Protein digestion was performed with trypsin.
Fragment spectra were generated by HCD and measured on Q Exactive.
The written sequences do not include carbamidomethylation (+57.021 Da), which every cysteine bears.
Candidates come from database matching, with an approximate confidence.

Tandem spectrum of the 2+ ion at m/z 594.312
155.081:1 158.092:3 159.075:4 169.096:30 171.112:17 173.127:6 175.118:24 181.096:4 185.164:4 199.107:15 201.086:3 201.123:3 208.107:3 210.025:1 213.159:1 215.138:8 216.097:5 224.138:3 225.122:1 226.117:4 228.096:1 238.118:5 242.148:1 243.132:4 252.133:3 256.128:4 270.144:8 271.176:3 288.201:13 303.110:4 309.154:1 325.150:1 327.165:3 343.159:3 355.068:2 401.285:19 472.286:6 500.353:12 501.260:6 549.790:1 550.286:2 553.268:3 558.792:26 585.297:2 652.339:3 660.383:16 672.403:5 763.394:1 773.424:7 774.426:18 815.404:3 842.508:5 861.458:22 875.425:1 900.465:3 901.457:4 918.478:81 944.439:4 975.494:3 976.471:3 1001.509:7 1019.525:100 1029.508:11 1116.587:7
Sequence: APTGSNCVLLR (prob. 0.99)
Chemical formula: C49H86N16O16S
Calculated monoisotopic mass: 1186.6128 Da
Matched intensity: 81%
Bond coverage: 10 of 10
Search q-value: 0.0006
Peak assignments: {"158.092": "y1-NH3", "159.075": "int(TG)", "169.096": "b2", "171.112": "int(PT-CO)", "175.118": "y1", "181.096": "int(PT-H2O)", "185.164": "int(VL-CO)", "199.107": "int(PT)", "213.159": "int(VL)", "238.118": "int(PTG-H2O)", "242.148": "a3", "252.133": "b3-H2O", "256.128": "int(PTG)", "270.144": "b3", "271.176": "y2-NH3", "288.201": "y2", "309.154": "b4-H2O", "327.165": "b4", "343.159": "int(PTGS)", "401.285": "y3", "500.353": "y4", "501.260": "y9-H2O^2+", "549.790": "y10-H2O^2+", "558.792": "y10^2+", "660.383": "y5", "774.426": "y6", "861.458": "y7", "900.465": "y8-H2O", "901.457": "y8-NH3", "918.478": "y8", "1001.509": "y9-H2O", "1019.525": "y9", "1116.587": "y10"}